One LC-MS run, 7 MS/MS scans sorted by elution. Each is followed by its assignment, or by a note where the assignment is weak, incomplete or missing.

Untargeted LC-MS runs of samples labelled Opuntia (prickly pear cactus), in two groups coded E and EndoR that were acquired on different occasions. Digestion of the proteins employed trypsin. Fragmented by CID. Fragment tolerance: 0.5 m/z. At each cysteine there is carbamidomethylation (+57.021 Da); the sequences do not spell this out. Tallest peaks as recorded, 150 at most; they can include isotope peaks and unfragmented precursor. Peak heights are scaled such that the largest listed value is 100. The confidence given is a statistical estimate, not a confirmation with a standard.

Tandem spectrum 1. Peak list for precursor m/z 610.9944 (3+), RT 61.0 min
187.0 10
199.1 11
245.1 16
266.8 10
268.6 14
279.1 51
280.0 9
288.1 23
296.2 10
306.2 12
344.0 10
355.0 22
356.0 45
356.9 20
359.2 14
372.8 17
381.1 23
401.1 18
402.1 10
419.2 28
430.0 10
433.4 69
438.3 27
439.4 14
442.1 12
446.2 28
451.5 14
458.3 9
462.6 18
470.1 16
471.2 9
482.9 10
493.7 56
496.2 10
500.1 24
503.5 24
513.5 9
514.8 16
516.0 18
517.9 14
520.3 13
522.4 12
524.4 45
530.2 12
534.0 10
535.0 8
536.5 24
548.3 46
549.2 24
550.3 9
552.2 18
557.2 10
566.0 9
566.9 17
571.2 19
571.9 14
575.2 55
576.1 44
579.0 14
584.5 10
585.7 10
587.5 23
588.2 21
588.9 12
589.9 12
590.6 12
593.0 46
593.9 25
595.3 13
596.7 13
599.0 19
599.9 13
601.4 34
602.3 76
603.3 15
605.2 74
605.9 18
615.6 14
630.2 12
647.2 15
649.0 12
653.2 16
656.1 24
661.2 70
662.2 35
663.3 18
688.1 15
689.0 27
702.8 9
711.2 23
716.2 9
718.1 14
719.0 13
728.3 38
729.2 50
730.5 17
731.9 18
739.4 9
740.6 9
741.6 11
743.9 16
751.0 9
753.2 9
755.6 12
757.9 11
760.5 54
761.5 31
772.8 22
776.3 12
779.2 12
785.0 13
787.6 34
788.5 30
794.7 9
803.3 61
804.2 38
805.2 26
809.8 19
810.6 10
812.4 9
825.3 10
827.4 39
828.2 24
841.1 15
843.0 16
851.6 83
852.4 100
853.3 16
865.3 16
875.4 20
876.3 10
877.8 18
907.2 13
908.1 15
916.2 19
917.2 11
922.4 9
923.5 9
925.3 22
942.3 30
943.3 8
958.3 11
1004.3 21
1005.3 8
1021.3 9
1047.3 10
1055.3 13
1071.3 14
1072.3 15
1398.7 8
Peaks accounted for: 433.4 y4, 548.3 y5 +D, 661.2 y6 +L, 760.5 y7 +V, 875.4 y8 +D, 438.3 y8 2+, 1004.3 y9 +E, 787.6 y14 2+, 852.4 y15 2+ +E, 728.3 b6, 827.4 b7 +V, 1398.7 b12, 843.0 b15 2+ or y15-H2O 2+, 605.2 precursor-H2O 3+, 662.2 y6 M+1, 761.5 y7 M+1, 828.2 b7 M+1, 876.3 y8 M+1, 1005.3 y9 M+1
Top candidate: KEDLELVEDVLDSAKK
Est. probability: 99%
Alternative assignments: none close
Monoisotopic mass: 1829.9622 Da | Precursor mass error: -0.5 ppm | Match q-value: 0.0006 | Neutral mass: 1829.961 Da

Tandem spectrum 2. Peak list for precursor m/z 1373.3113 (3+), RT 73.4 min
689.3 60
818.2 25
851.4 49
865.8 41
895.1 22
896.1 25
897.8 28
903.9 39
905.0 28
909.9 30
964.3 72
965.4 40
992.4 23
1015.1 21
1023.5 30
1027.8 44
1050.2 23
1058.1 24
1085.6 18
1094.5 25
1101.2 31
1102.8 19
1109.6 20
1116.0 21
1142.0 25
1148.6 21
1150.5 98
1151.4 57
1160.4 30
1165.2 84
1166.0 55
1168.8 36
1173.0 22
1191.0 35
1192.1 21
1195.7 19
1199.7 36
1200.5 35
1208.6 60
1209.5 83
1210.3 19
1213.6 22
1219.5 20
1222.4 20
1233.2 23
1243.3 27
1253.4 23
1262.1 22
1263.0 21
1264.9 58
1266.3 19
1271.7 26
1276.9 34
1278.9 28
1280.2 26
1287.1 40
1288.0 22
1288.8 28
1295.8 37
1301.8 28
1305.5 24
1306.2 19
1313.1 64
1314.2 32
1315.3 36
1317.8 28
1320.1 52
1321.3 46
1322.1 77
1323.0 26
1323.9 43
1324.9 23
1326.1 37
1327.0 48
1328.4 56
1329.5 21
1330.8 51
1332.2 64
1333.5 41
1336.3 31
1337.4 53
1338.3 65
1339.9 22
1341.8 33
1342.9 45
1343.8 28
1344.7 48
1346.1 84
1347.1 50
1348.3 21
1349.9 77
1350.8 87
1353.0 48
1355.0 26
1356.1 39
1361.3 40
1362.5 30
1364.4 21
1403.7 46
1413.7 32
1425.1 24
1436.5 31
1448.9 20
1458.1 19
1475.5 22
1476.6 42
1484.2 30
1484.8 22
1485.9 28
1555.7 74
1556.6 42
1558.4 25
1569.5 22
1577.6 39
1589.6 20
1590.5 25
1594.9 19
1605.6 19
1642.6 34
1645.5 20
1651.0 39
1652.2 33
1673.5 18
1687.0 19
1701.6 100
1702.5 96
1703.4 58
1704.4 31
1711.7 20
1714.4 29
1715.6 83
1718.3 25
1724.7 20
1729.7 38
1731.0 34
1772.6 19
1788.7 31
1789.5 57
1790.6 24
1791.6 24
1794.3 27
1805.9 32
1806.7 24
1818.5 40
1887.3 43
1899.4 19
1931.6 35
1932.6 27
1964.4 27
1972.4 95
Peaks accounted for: 689.3 y7, 964.3 y9 +FQ, 1150.5 y10 +W, 1476.6 y13 +NPD, 1605.6 y14 +E, 1789.5 y16 +SP, 1023.5 y18 2+ +QQ, 1094.5 y20 2+ +AA, 1200.5 y22 2+ +VL, 1264.9 y23 2+ +E, 1271.7 y35 3+, 1589.6 b15, 1101.2 b21 2+, 1165.2 b22 2+ +Q, 1208.6 b23 2+ +S, 1484.8 b28 2+, 1577.6 b29 2+ +W, 1651.0 b30 2+ +F, 1715.6 b31 2+ +Q, 1794.3 b33 2+ +GT, 1887.3 b35 2+ +AD, 1972.4 b37 2+ +AV, 1142.0 y31 3+ or y21-H2O 2+, 965.4 y9 M+1, 1151.4 y10 M+1, 1790.6 y16 M+1
Top candidate: AYASNMGGYKNEGFVEVLAAQQSPENPDWFQGTADAVR
Est. probability: 65%
Alternative assignments: AYASNMGGYKNEGFVEVLAAQQSPENPNWFQGTADAVR selected as M+1 35%
Neutral mass: 4116.912 Da

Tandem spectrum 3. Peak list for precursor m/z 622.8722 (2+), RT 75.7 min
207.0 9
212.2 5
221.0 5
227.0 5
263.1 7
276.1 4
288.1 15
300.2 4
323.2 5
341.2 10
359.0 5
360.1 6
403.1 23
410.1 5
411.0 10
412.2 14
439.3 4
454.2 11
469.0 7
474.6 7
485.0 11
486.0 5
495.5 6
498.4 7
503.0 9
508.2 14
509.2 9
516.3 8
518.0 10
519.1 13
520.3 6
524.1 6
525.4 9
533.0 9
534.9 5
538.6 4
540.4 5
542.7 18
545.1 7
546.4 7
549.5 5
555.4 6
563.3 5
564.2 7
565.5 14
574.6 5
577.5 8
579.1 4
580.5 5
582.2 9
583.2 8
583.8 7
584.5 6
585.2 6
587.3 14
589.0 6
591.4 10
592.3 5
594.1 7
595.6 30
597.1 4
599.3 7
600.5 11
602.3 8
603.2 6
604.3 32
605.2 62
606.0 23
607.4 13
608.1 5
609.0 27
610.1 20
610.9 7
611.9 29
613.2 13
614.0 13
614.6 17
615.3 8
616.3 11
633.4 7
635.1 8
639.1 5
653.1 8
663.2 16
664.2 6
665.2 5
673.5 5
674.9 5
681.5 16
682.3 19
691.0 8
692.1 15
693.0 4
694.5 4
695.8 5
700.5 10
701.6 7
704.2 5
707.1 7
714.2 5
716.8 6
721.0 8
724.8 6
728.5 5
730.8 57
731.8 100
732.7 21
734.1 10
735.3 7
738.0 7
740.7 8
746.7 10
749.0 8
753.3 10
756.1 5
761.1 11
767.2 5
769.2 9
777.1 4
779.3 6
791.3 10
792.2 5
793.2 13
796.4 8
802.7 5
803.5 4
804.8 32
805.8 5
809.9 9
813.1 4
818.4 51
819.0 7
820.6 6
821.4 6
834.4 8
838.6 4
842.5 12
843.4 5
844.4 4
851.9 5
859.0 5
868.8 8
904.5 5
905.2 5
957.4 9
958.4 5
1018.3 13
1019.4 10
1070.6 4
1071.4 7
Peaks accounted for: 288.1 y2 +LR, 403.1 y3 +D, 516.3 y4 +L, 663.2 y5 +F, 791.3 y6 +Q, 904.5 y7 +L, 1018.3 y8 +N, 341.2 b3 +LIN, 454.2 b4 +L, 582.2 b5 +Q, 842.5 b7 +FL, 957.4 b8 +D, 1070.6 b9 +L, 614.0 precursor-H2O 2+, 664.2 y5 M+1, 792.2 y6 M+1, 843.4 b7 M+1, 958.4 b8 M+1, 1019.4 y8 M+1
Top candidate: LINLQFLDLR
Est. probability: 45%
Alternative assignments: LINLQFLDIR 45%
Neutral mass: 1243.730 Da

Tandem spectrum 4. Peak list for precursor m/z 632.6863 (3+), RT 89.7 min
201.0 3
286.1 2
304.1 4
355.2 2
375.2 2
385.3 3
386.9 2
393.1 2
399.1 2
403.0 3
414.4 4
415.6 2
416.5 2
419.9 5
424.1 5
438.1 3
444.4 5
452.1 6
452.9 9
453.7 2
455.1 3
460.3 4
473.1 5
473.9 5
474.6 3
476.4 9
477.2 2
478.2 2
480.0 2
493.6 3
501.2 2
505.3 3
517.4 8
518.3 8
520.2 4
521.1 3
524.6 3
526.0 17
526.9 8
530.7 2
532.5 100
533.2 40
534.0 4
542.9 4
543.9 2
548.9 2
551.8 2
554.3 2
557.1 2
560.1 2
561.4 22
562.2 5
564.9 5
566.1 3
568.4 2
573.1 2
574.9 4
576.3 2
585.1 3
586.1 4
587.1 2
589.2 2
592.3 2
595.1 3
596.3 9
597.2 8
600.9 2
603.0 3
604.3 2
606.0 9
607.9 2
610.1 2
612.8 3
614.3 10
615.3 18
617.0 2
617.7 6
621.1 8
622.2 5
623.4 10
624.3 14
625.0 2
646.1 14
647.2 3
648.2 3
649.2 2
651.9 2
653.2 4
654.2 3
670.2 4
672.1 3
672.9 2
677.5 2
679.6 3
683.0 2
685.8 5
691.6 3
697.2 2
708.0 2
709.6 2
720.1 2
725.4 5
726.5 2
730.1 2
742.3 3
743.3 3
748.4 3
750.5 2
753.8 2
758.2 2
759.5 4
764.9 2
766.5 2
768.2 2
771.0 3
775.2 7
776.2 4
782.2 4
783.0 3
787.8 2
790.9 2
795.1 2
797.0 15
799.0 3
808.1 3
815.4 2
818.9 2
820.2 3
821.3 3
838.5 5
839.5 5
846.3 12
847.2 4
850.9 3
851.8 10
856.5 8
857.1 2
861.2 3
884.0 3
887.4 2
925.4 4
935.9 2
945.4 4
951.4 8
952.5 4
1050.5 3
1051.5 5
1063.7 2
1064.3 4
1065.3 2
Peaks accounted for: 304.1 y2 +ER, 646.1 y5 +ENV, 775.2 y6 +E, 846.3 y7 +A, 945.4 y8 +V, 856.5 y15 2+, 951.4 b9, 476.4 b9 2+, 1050.5 b10 +V, 561.4 b11 2+ +A, 797.0 b15 2+, 526.0 b5 or b10 2+, 647.2 y5 M+1, 776.2 y6 M+1, 847.2 y7 M+1, 952.5 b9 M+1
Top candidate: IADILAQLLVAEENVER
Est. probability: 99%
Alternative assignments: none close
Monoisotopic mass: 1895.0364 Da | Precursor mass error: +0.4 ppm | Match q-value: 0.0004 | Neutral mass: 1895.037 Da

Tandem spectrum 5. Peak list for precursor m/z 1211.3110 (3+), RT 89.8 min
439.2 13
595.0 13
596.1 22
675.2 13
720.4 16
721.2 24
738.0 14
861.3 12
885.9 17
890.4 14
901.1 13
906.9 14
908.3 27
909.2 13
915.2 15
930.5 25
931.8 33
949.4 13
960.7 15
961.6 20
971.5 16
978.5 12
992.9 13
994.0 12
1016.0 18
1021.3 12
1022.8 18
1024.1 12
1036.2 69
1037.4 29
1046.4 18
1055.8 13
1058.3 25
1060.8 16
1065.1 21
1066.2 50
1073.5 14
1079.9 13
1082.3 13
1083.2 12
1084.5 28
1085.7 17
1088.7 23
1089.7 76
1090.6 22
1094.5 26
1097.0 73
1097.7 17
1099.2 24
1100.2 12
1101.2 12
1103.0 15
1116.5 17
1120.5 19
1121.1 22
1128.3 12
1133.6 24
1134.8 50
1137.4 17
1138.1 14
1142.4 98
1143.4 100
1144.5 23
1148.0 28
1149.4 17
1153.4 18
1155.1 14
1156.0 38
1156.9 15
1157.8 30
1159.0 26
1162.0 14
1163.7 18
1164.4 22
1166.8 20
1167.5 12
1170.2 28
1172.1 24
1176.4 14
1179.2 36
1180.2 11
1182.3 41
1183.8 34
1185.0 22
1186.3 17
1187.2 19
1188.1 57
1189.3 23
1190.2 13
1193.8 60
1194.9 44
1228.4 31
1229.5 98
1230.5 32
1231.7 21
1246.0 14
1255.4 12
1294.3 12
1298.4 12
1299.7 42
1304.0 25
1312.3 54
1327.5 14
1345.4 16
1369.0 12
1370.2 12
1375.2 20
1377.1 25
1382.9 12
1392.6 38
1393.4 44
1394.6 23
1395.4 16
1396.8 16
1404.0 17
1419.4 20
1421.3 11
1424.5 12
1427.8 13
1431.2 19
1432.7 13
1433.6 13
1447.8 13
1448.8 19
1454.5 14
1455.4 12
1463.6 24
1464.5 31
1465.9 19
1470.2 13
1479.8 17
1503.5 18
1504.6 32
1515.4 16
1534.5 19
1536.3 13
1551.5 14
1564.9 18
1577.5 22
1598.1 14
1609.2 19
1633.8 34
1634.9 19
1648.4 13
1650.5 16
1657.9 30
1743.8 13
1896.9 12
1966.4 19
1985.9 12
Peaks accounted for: 675.2 y7, 861.3 y9 +SV, 1142.4 y12 +PIA, 1229.5 y13 +S, 1392.6 y14 +Y, 1463.6 y15 +A, 1534.5 y16 +A, 1419.4 y29 2+, 439.2 b5, 908.3 b10, 1036.2 b11 +K, 1133.6 b12 +P, 1432.7 b15 +DIA, 1657.9 b18 +APG, 992.9 b21 2+ +VDI, 1120.5 b24 2+ +LAA, 1294.3 b27 2+ +YSP, 890.4 b10-H2O, 1743.8 y18-NH3 or b37 2+, 909.2 b10 M+1, 1037.4 b11 M+1, 1230.5 y13 M+1, 1433.6 b15 M+1
Top candidate: GPNAVAGDILKPDIAAPGVDILAAYSPIASVAADVGDK
Est. probability: 90%
Alternative assignments: none close
Monoisotopic mass: 3630.9145 Da | Precursor mass error: -0.9 ppm | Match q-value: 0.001 | Neutral mass: 3630.911 Da

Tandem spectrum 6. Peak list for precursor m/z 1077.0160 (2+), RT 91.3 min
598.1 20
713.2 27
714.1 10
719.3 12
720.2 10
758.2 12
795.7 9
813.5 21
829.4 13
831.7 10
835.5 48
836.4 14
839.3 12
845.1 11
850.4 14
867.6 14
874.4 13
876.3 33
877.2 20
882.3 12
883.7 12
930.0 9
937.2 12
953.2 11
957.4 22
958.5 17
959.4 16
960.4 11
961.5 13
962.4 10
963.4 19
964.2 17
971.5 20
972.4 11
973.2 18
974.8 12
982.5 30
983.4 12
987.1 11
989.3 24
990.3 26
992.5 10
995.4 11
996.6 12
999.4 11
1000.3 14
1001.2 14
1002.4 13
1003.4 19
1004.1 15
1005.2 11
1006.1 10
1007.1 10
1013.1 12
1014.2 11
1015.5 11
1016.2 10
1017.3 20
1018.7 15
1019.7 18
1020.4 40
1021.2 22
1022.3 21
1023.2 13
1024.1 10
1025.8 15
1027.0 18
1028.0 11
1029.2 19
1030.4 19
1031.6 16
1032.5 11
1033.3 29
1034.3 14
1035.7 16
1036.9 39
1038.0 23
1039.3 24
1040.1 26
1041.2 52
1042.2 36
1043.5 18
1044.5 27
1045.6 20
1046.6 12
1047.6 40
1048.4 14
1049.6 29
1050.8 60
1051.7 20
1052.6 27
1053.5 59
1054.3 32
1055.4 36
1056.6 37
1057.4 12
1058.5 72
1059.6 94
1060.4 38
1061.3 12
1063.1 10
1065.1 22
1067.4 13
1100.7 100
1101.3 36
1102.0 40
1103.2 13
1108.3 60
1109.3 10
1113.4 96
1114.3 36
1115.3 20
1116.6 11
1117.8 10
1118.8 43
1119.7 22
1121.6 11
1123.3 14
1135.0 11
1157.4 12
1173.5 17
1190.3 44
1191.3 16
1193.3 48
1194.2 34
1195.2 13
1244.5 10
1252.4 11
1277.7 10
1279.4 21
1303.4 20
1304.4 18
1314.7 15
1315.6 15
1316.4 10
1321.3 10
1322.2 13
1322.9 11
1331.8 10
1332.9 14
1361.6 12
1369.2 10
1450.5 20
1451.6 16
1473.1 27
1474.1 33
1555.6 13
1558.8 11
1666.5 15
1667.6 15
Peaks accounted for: 598.1 y4, 713.2 y5 +D, 876.3 y6 +Y, 989.3 y7 +L, 1190.3 y9 +NS, 1020.4 y16 2+, 850.4 b7, 1277.7 b11, 714.1 y5 M+1, 877.2 y6 M+1, 1191.3 y9 M+1
Top candidate: IPYLSEFLNSLYDCQYK
Est. probability: 99%
Alternative assignments: none close
Monoisotopic mass: 2152.0187 Da | Precursor mass error: -0.6 ppm | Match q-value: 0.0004 | Neutral mass: 2152.017 Da

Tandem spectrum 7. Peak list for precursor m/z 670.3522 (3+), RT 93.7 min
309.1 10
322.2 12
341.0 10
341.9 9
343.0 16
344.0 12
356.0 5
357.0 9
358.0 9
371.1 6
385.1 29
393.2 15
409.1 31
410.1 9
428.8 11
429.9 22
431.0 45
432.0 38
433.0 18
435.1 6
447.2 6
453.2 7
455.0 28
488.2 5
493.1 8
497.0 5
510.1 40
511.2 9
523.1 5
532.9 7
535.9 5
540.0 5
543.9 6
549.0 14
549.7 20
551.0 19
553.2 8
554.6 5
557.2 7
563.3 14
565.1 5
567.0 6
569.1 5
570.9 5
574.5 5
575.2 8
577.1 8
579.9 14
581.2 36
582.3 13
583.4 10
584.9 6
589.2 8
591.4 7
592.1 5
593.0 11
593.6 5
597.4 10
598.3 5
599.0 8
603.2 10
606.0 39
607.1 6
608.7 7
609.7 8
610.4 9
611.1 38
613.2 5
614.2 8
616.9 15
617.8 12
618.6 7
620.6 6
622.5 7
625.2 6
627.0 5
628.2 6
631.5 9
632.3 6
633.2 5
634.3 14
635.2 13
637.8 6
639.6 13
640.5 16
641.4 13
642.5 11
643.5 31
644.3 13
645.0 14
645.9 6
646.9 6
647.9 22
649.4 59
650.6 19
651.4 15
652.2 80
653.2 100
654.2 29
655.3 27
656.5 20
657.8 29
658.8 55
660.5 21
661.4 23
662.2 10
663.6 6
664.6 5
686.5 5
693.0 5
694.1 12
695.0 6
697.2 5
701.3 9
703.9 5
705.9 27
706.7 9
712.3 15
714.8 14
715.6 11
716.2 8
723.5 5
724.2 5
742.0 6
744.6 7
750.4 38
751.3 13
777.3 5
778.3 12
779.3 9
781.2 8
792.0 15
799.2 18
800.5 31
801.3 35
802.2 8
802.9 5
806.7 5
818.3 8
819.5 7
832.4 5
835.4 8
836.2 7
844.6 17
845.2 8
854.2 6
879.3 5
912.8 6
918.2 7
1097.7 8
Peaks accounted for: 322.2 y2 +FR, 409.1 y3 +S, 510.1 y4 +T, 581.2 y5 +A, 712.3 y6 +M, 799.2 y7 +S, 357.0 b3 +DKL, 606.0 b11 2+, 649.4 b12 2+ +S, 714.8 b13 2+ +M, 750.4 b14 2+ +A, 801.3 b15 2+ +T, 844.6 b16 2+ +S, 549.0 y10 2+ or b10 2+, 410.1 y3 M+1, 511.2 y4 M+1, 582.3 y5 M+1
Top candidate: DKLDEIQAALLSMATSFR
Est. probability: 99%
Alternative assignments: none close
Monoisotopic mass: 2008.0299 Da | Precursor mass error: +2.4 ppm | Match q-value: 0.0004 | Neutral mass: 2008.035 Da